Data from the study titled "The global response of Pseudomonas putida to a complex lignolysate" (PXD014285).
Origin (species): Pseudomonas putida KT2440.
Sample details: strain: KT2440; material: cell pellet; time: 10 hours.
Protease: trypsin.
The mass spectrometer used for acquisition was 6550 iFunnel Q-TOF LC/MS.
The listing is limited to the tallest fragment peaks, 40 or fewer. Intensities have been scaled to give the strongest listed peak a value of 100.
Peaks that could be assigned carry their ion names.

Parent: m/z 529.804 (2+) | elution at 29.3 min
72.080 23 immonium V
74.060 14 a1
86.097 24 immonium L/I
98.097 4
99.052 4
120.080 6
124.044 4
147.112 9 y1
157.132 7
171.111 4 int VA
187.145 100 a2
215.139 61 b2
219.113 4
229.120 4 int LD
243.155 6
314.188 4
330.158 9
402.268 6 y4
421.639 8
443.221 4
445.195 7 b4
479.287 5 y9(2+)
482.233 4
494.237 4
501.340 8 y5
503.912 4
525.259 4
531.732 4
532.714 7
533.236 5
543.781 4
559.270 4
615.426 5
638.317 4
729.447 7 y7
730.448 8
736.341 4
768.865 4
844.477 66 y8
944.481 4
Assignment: TLDDLVAALK (secure, 99%)
Mods: none
Chemical formula: C47H83N11O16
Monoisotopic mass: 1057.6019 Da
Share of listed intensity explained: 73%
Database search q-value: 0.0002
Protein: Tricarboxylate transport protein TctC (PP_1418, Q88N00)
Residues: 137-146
Organism: Pseudomonas putida
Measured neutral mass: 1057.593 Da
Order taken from the database: A7-L9